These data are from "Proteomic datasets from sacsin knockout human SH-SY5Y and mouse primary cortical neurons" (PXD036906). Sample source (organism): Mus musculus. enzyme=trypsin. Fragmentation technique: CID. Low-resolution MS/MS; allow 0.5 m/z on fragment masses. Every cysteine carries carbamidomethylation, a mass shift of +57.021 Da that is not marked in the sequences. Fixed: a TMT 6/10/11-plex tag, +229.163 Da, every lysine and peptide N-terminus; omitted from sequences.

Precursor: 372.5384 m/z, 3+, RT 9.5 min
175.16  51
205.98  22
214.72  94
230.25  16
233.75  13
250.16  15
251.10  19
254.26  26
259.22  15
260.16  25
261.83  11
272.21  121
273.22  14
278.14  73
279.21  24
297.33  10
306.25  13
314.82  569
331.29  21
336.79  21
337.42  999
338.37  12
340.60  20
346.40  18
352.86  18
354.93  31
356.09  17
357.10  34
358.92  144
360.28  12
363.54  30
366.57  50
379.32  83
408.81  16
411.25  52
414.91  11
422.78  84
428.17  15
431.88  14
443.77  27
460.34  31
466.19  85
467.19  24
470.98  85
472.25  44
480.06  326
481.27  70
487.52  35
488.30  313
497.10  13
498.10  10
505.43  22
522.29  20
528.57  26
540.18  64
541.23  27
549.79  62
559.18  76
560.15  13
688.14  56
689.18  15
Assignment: EEAERPR - high, 99%
Calculated mass: 1114.5934 Da
Mass error: -0.0 ppm
Cleavages seen: 6 of 6
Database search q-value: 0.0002
Taxon: Mus musculus
Measured neutral mass: 1114.593 Da
Marked peaks: y1 175.16, y3^2+ 214.72, y2 272.21, y5^2+ 314.82, b1 358.92, y6^2+ 379.32, y3-17 411.25, b5^2+ 422.78, b6^2+ 470.98, b2 488.30, b3 559.18, b3 13C 560.15